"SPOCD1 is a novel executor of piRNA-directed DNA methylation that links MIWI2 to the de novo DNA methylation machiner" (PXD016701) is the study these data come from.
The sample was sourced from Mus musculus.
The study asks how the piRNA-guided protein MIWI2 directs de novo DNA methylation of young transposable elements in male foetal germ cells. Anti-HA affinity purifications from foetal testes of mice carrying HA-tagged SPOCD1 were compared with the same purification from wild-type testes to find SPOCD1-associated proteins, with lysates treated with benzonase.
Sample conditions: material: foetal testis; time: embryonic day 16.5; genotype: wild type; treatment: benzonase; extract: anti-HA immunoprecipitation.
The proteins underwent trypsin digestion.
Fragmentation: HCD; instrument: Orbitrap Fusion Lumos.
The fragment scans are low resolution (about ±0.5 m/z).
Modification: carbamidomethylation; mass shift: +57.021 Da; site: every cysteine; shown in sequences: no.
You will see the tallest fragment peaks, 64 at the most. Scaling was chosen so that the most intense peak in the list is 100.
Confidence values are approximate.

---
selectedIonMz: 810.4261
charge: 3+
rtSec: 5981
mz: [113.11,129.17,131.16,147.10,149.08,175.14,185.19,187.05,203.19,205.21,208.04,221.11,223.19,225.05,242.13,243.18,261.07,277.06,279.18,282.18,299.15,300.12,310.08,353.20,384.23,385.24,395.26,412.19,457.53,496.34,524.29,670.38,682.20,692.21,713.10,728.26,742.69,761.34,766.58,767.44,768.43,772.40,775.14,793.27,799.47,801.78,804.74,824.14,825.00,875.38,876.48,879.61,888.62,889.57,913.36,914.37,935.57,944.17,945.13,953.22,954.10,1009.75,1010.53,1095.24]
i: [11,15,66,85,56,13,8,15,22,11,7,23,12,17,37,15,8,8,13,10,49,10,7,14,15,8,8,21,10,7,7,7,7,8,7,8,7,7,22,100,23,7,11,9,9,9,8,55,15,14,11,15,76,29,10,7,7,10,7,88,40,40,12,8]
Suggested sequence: IQGLLEEIGNTRDDLATSQLSR (0.99)
Modifications: none
Precursor error: +0.3 ppm
Matched intensity: 45%
Cleavages seen: 10 of 21
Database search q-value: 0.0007
From protein: Centromere-associated protein E (Cenpe, Q6RT24)
Residues: 791-812
Fragment ions: y1 (175.14); b2-NH3 (225.05); b2 (242.13); b3-NH3 (282.18); b3 (299.15); a4 (384.23); b4-NH3 (395.26); b4 (412.19); y12++ (682.20); y14++ (767.44); precursor-H2O+++ (804.74); y15++ (824.14); y8 (875.38); y16-H2O++ or b8-NH3 (879.61); y16++ (888.62); b9-H2O (935.57); y17++ (953.22); y18++ (1009.75)